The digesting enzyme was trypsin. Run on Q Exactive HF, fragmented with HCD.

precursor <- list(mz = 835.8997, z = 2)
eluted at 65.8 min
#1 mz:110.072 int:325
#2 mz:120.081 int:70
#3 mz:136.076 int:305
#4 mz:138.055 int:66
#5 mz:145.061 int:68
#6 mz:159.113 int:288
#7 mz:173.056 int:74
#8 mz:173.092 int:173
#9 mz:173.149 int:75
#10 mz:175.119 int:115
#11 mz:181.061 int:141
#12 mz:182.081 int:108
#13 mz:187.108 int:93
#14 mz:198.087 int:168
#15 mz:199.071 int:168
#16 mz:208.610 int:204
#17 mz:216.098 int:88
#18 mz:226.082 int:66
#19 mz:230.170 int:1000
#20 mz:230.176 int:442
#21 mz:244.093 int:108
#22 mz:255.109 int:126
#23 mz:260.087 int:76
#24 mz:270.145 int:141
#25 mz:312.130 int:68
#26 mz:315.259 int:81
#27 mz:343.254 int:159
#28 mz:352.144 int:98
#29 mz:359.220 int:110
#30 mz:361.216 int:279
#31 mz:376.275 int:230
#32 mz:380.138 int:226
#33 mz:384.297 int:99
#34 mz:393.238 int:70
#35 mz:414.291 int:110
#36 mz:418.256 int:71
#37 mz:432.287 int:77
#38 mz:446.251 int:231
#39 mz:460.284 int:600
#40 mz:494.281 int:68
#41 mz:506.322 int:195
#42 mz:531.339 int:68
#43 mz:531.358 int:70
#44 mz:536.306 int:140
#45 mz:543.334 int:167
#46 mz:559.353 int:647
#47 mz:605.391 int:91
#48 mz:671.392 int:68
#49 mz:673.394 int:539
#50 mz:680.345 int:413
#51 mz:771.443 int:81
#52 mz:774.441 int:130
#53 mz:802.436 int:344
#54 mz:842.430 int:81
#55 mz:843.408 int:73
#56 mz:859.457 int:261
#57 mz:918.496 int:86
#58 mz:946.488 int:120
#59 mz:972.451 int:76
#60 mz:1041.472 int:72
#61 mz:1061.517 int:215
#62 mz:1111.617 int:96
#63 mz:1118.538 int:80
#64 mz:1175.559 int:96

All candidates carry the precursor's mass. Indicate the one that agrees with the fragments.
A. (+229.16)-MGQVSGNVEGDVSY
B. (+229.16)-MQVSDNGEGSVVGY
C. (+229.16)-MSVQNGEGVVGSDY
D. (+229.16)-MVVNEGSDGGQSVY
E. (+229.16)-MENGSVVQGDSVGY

Option D: (+229.16)-MVVNEGSDGGQSVY.

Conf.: 99%
Fragment matches:
182.081 → y1
361.216 → b1
460.284 → b2
559.353 → b3
673.394 → b4
802.436 → b5
859.457 → b6
946.488 → b7
1061.517 → b8
1118.538 → b9
1175.559 → b10
842.430 → b6-NH3
432.287 → a2
531.358 → a3
774.441 → a5
918.496 → a7
260.087 → int(GSD)
136.076 → immonium Y
230.170 → tag ion